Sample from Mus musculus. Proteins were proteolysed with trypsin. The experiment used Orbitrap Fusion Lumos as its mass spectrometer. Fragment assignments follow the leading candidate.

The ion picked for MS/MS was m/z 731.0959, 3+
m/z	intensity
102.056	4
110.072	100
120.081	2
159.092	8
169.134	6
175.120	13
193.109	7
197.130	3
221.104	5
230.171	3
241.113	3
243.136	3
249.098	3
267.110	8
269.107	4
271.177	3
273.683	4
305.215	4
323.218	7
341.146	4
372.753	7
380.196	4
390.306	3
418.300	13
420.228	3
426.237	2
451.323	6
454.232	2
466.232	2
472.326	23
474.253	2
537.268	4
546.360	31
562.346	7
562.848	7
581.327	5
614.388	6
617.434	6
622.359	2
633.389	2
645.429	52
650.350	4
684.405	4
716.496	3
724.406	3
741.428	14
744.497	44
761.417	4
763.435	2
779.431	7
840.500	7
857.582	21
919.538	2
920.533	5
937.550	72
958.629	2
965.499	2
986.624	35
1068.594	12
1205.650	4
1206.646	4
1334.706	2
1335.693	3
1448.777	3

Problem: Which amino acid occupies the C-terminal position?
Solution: R = arginine.

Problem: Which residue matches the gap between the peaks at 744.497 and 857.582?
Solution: Between the peaks lies a gap of 113.085, matching leucine or isoleucine (L/I), for which the residue mass is 113.084.

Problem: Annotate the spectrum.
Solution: 102.056 (immonium E) | 110.072 (immonium H) | 169.134 (internal-PV-CO) | 175.120 (y1) | 197.130 (internal-PV) | 241.113 (internal-HM-CO) | 243.136 (internal-LE) | 249.098 (internal-EH-H2O) | 267.110 (internal-EH) | 269.107 (internal-HM) | 271.177 (y2-NH3) | 305.215 (cleaved tag) | 341.146 (internal-GPDA) | 380.196 (internal-LEH) | 390.306 (a1) | 418.300 (b1) | 466.232 (internal-PVGPD) | 472.326 (y4) | 537.268 (internal-PVGPDA) | 546.360 (b2) | 562.346 (b7²⁺) | 562.848 (b7²⁺ isotope) | 617.434 (a3) | 645.429 (b3) | 684.405 (y6) | 724.406 (y7-NH3) | 741.428 (y7) | 744.497 (b4) | 840.500 (y8) | 857.582 (b5) | 919.538 (y9-H2O) | 937.550 (y9) | 958.629 (a6) | 986.624 (b6) | 1068.594 (y10) | 1205.650 (y11) | 1206.646 (y11 isotope) | 1334.706 (y12)

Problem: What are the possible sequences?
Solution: (+304.21)-LQVVLEHMPVGPDAILR (very strong)

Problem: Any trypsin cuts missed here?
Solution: No, none.

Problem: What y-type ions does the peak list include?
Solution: y1, y4, y6, y7, y8, y9, y10, y11 and y12.

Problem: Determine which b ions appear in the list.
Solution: b1, b2, b3, b4, b5, b6 and b7.